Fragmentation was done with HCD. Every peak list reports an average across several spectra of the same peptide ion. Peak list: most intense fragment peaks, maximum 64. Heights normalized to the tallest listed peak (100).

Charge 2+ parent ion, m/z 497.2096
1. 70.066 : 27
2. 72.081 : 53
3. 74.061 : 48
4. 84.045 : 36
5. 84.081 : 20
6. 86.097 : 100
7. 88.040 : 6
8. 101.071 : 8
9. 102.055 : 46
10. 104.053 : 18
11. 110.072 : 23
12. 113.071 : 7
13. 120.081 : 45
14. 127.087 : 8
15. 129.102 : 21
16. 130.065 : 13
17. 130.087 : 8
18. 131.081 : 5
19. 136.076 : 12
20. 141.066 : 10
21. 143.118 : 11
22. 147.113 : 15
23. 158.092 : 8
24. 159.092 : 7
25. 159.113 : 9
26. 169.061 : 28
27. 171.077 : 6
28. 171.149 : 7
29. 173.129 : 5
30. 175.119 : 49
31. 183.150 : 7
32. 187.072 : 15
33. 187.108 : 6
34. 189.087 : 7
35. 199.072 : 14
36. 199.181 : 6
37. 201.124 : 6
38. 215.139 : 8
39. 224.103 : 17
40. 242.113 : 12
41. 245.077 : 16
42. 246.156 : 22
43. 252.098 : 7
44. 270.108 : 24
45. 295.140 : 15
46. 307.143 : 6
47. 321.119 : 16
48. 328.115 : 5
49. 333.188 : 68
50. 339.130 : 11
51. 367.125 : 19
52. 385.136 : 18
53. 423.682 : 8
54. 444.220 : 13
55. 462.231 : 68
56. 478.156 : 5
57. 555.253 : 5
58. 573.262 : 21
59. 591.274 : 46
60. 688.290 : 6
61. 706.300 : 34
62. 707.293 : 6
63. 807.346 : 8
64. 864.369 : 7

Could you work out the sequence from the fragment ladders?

The precursor sits at m/z 497.2096 with charge 2+, so the neutral mass is 992.405 Da.

Reading the y ions from the C-terminus, with water plus a proton (19.018) as the start:
y1 175.119: +156.101 = R
y2 246.156: +71.037 = A
y3 333.188: +87.032 = S
y4 462.231: +129.043 = E
y5 591.274: +129.043 = E
y6 706.300: +115.026 = D
y7 807.346: +101.046 = T
y8 864.369: +57.023 = G
Gap from the last y ion to MH+: 129.04 = E

The matching sequence is EGTDEESAR, which has a calculated mass of 992.405 Da.

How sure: almost certain
Assigned peaks: Imm-T = 74.061, Imm-E-H2O = 84.045, Imm-D = 88.040, a1 = 102.055, y1-NH3 = 158.092, b2-H2O = 169.061, y1 = 175.119, b2 = 187.072, int DE = 245.077, y2 = 246.156, b3-H2O = 270.108, y3 = 333.188, b4-H2O = 385.136, y8-H2O 2+ = 423.682, y4-H2O = 444.220, y4 = 462.231, y5-H2O = 573.262, y5 = 591.274, y6-H2O = 688.290, y6 = 706.300, y6 iso1 = 707.293, y7 = 807.346, y8 = 864.369